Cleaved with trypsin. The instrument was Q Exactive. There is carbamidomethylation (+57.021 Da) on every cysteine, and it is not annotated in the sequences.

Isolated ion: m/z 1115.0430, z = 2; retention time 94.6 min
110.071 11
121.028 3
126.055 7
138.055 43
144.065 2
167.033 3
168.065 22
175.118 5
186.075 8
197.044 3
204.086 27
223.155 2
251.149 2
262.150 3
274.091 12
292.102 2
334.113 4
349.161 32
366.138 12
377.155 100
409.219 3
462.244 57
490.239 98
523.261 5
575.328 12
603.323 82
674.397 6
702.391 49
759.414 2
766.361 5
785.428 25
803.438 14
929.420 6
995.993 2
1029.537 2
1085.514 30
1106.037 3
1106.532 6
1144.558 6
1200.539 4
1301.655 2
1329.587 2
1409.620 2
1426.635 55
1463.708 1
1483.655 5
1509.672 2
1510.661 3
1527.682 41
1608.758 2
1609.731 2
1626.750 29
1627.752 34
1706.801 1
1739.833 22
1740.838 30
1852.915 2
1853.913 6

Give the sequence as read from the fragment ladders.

In neutral form, the 2+ precursor at m/z 1115.0430 has a mass of 2228.071 Da.

Take water plus a proton (19.018) as the start and read the y series from the C-terminus:
y1 175.118: +156.100 = R
y2 262.150: +87.032 = S
y3 409.219: +147.069 = F
y4 523.261: +114.042 = N
y6 766.361: +243.100 = a gap (could be D + Q, or E + N, or G + W, in either order)
y7 929.420: +163.059 = Y
y 1085.514: +156.094 = a gap (could be R, or G + V, in either order)
y 1200.539: +115.025 = D
y 1329.587: +129.048 = E
y 1426.635: +97.048 = P
y 1527.682: +101.047 = T
y 1626.750: +99.068 = V
y 1739.833: +113.083 = L/I
y 1852.915: +113.082 = L/I
Last y ion to MH+: 376.16 = unidentified residues

From a start of one proton (1.007), the b ions read from the N-terminal end:
b 377.155: +376.148 = unidentified residues
b 490.239: +113.084 = L/I
b 603.323: +113.084 = L/I
b 702.391: +99.068 = V
b 803.438: +101.047 = T
b 1029.537: +226.099 = a gap (could be E + P, in either order)
b 1144.558: +115.021 = D
b 1463.708: +319.150 = a gap (could be R + Y, in either order)
b 1706.801: +243.093 = a gap (could be D + Q, or E + N, or G + W, in either order)

Partial sequence: [gap 376.148]LLVTPED[gap 156.094]Y[gap 243.093]NFSR. L = Leu or Ile.

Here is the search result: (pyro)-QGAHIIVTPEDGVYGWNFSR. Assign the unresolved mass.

(pyro)-QGAH accounts for the 376.148 gap (calc. 376.150).
GV accounts for the 156.094 gap (calc. 156.090).
GW accounts for the 243.093 gap (calc. 243.101).
The peptide's calculated mass is 2228.065 Da.

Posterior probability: 0.99
Fragment annotation:
377.155	b4
490.239	b5
603.323	b6
462.244	a5
1426.635	y12
702.391	b7
1527.682	y13
1627.752	y14+i
349.161	a4
1085.514	y9
1740.838	y15+i
1626.750	y14
785.428	b8-H2O
1739.833	y15
803.438	b8
575.328	a6
110.071	imm(H)
674.397	a7
1106.532	precursor-NH3²⁺
1144.558	b11
929.420	y7
766.361	y6
175.118	y1
523.261	y4
1200.539	y10
409.219	y3
1510.661	y13-NH3
262.150	y2
1106.037	precursor-H2O²⁺
223.155	int HI-CO
1852.915	y16
1409.620	y12-NH3
1509.672	y13-H2O
251.149	int HI
1609.731	y14-NH3
1029.537	b10
1329.587	y11
1463.708	b14
1706.801	b16